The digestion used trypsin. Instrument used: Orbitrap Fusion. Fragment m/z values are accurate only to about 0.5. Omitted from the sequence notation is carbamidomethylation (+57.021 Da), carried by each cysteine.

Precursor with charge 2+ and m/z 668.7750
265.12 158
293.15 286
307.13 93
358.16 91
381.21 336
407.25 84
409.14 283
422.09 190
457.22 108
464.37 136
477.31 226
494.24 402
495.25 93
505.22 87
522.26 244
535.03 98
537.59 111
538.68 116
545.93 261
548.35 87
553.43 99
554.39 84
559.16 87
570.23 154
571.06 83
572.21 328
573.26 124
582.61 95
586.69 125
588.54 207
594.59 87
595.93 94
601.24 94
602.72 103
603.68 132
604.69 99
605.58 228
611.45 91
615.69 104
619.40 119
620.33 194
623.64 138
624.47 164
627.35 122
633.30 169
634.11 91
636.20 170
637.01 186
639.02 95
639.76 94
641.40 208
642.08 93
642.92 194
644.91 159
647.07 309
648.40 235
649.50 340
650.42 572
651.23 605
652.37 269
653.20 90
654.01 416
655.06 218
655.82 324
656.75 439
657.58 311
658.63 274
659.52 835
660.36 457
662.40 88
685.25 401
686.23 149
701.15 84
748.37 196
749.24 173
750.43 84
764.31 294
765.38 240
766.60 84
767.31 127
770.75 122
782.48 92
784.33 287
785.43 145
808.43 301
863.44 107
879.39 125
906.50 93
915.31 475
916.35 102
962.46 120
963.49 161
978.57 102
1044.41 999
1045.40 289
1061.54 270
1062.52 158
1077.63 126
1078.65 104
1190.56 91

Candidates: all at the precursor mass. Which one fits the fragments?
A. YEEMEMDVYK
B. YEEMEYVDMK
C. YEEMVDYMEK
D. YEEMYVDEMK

The peptide is YEEMVDYMEK (C). Matched b and y ions stand at 10 for A, 9 for B, 14 for C and 9 for D.

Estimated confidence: 99%
Identified fragments: 265.12 (a2); 293.15 (b2); 407.25 (y3); 422.09 (b3); 570.23 (y4); 659.52 (prec-H2O++); 685.25 (y5); 686.23 (y5 13C); 767.31 (b6); 784.33 (y6); 785.43 (y6 13C); 915.31 (y7); 916.35 (y7 13C); 1044.41 (y8); 1045.40 (y8 13C); 1190.56 (b9)